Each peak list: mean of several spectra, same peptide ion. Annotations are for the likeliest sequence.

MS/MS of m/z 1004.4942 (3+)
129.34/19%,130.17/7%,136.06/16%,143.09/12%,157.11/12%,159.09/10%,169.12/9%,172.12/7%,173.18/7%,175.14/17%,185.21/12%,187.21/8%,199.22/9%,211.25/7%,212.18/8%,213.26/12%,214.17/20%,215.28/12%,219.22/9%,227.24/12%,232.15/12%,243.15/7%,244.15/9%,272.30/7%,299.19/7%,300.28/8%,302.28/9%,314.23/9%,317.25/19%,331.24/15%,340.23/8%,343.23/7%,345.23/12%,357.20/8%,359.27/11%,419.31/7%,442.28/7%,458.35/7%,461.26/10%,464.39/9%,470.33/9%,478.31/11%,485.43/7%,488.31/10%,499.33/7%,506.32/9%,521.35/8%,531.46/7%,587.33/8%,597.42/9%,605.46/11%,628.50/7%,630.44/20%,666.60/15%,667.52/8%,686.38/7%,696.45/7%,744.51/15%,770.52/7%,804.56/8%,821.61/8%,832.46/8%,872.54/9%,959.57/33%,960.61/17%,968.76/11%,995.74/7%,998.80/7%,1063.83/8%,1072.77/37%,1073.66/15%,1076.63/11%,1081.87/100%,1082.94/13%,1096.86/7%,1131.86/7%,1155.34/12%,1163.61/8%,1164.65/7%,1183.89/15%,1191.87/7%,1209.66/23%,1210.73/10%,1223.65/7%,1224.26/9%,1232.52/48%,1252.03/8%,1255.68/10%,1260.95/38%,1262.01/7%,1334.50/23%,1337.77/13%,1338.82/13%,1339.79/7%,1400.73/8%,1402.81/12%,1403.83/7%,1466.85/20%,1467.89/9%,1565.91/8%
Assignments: y3 +LMR at 419.31 | y5 +PN at 630.44 | y6 +N at 744.51 | y7 +Q at 872.54 | y8 +S at 959.57 | y9 +L at 1072.77 | y10 +H at 1209.66 | y10++ at 605.46 | y11 +Q at 1337.77 | y12 +E at 1466.85 | y13 +V at 1565.91 | y16++ +LEQ at 968.76 | y18++ +PE at 1081.87 | y19++ +F at 1155.34 | y20++ +G at 1183.89 | y21++ +P at 1232.52 | y22++ +G at 1260.95 | y23++ +F at 1334.50 | b3 +SSG at 232.15 | b4 +I at 345.23 | b11 at 1076.63 | b3-H2O at 214.17 | b7-H2O at 628.50 | b9-H2O at 832.46 | a4 at 317.25 | a5 at 464.39 | a6 at 521.35 | b2-H2O or y1-H2O at 157.11 | b2 or y1 at 175.14 | y8 isotope at 960.61 | y9 isotope at 1073.66 | y10 isotope at 1210.73 | y11 isotope at 1338.82 | y12 isotope at 1467.89
Leading candidate: SSGIFGPGFPELEQVEQHLSQNPNLMR
How sure: 0.99
Chemical formula: C132H203N37O42S
Calculated mass: 3010.4607 Da
Backbone bonds with an ion: 18 of 26
Residues whose order the peaks leave open: S1-G3, P10-E11, L12-Q14, P23-N24, L25-R27

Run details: Species sampled: Zea mays. Ion dissociation was performed by HCD. Expect fragment mass errors of up to 0.5 m/z.